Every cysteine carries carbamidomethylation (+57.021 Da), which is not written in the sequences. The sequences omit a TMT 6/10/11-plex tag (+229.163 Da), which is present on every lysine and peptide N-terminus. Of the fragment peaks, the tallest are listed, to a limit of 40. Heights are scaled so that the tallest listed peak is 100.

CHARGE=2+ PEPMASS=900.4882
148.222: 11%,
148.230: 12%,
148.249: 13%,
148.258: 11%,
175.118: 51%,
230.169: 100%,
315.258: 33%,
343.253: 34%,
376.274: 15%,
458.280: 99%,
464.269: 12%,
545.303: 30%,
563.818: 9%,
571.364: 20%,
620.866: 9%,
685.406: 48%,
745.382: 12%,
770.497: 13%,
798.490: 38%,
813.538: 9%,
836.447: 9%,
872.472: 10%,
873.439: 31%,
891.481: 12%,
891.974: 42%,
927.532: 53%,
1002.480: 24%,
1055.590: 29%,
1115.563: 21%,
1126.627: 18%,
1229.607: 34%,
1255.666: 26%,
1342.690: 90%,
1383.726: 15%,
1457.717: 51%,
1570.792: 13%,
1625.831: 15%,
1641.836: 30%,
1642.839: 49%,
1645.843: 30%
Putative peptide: IDLNLEQAEQLER
Reliability: 0.99
Other candidates: n/a
Monoisotopic mass: 1798.9628 Da | Precursor mass error: -0.5 ppm | Explained intensity: 78% | Bond coverage: 11 of 12 | Protein match: Family with sequence similarity 98 member B (FAM98B, A0ABI7YTI6) | Protein positions: 197-209 | Organism: Felis catus | Order not shown by the fragments: L11-E12
Peak labels: 230.169 tag ion, 458.280 b2, 1342.690 y11, 927.532 b6, 1457.717 y12, 175.118 y1, 685.406 b4, 891.974 precursor-NH3(2+), 798.490 b5, 343.253 b1, 1229.607 y10, 315.258 a1, 873.439 y7, 545.303 y4, 1055.590 b7, 1255.666 b9, 1002.480 y8, 1115.563 y9, 571.364 b3, 1126.627 b8, 1383.726 b10, 770.497 a5, 745.382 y6, 891.481 precursor-H2O(2+)

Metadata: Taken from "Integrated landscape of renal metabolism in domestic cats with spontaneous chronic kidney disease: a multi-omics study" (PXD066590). The material is from Felis catus. Conditions of this sample: material: kidney cortex. Digestion enzyme: trypsin. Spectra were acquired on Orbitrap Fusion Lumos.